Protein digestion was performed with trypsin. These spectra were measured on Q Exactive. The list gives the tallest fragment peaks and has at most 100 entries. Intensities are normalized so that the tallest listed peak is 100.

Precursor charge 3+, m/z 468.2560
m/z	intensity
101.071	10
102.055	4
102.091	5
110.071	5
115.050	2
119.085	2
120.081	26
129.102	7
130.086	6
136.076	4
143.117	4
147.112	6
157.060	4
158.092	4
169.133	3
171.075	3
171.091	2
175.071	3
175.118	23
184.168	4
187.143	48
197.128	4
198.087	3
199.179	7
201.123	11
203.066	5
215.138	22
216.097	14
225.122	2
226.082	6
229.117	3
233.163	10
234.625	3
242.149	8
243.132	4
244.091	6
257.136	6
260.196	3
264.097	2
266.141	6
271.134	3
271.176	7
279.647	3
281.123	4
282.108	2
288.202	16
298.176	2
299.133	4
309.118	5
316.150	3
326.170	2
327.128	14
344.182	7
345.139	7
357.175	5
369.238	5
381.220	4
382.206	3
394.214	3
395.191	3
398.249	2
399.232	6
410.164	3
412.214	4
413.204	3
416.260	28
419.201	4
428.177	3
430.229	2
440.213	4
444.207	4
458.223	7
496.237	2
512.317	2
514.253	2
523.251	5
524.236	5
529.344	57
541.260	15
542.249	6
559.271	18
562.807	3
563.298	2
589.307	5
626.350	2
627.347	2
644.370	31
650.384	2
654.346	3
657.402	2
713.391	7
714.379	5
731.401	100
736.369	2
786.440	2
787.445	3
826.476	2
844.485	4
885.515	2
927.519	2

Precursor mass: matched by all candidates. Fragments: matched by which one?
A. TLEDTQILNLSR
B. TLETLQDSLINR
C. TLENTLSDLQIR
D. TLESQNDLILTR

C, TLENTLSDLQIR.

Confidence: high
Fragment assignments:
- imm(Q), 101.071
- imm(E), 102.055
- y1-NH3, 158.092
- internal SD-CO, 175.071
- y1, 175.118
- a2, 187.143
- b2-H2O, 197.128
- internal NT-H2O, 198.087
- internal LS, 201.123
- internal SD, 203.066
- b2, 215.138
- internal NT, 216.097
- internal LE-H2O, 225.122
- internal EN-H2O, 226.082
- internal DL, 229.117
- internal LQ, 242.149
- internal LE, 243.132
- internal EN, 244.091
- y2-NH3, 271.176
- y2, 288.202
- internal LSD, 316.150
- b3-H2O, 326.170
- internal ENT-H2O, 327.128
- b3, 344.182
- internal ENT, 345.139
- internal LEN, 357.175
- y3-H2O, 398.249
- y3-NH3, 399.232
- y3, 416.260
- a4, 430.229
- b4-H2O, 440.213
- internal SDLQ, 444.207
- b4, 458.223
- y4-NH3, 512.317
- y4, 529.344
- b5-H2O, 541.260
- b5-NH3, 542.249
- b5, 559.271
- y5-NH3, 627.347
- y5, 644.370
- b6-H2O, 654.346
- y6-H2O, 713.391
- y6-NH3, 714.379
- y6, 731.401
- y7-H2O, 826.476
- y7, 844.485
- y8-H2O, 927.519